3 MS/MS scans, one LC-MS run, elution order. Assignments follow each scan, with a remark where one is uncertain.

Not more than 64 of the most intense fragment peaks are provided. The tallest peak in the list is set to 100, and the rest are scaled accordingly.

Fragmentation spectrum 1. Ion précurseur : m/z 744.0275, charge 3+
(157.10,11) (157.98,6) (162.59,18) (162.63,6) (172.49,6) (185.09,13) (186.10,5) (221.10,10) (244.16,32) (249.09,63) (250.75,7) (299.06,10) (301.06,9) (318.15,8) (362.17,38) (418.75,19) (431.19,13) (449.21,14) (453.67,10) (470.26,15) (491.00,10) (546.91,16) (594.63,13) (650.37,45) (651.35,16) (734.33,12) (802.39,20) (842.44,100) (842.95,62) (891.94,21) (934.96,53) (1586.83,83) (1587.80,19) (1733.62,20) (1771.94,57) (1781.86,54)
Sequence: M(+15.99)TISPPPETKPTLS(+79.97)PSPEPK
Estimated probability: 55%
Close rivals: M(+15.99)TISPPPETKPTLSPS(+79.97)PEPK - 30%; anything else - 15%
Measured neutral mass: 2229.061 Da
Peak labels under the best match: 185.09: b2-CH4SO; 221.10: a2; 244.16: y2; 249.09: b2; 362.17: b3; 431.19: b4-H2O; 449.21: b4; 470.26: y4; 934.96: y17++; 1586.83: y15-H3PO4; 1781.86: y16

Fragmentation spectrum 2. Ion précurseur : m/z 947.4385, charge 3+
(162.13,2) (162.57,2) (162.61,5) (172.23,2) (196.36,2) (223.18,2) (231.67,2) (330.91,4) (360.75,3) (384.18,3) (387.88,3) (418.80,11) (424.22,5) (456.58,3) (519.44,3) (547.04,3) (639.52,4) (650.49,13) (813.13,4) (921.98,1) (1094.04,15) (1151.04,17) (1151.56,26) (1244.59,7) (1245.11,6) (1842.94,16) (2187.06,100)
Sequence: S(+79.97)SVSVNPSC(+57.02)PSRPLPLSPFSLSC(+57.02)ER
Estimated probability: 25%
Close rivals: SS(+79.97)VSVNPSC(+57.02)PSRPLPLSPFSLSC(+57.02)ER - 20%; SSVS(+79.97)VNPSC(+57.02)PSRPLPLSPFSLSC(+57.02)ER - 15%; anything else - 40%
Measured neutral mass: 2839.294 Da
Peak labels under the best match: 921.98: y16++; 1094.04: y19++; 1151.04: y20++; 1151.56: y20++ M+1; 1842.94: y16; 2187.06: y19

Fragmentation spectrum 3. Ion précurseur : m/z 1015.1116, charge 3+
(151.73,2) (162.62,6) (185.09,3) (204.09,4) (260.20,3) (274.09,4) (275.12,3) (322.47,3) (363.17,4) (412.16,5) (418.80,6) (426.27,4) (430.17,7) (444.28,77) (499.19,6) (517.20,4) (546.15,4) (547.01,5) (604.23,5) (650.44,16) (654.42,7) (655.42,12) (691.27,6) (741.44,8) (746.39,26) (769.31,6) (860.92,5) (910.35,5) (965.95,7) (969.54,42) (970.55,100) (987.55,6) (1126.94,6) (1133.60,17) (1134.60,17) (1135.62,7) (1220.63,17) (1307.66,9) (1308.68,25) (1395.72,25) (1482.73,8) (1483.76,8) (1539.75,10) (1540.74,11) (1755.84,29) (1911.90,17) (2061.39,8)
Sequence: unknown
Measured neutral mass: 3042.313 Da

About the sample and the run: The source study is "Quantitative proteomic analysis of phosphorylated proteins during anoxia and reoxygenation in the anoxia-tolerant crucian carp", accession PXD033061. The sample derives from Carassius carassius. Proteins were subjected to digestion with trypsin. Acquisition instrument: Q Exactive.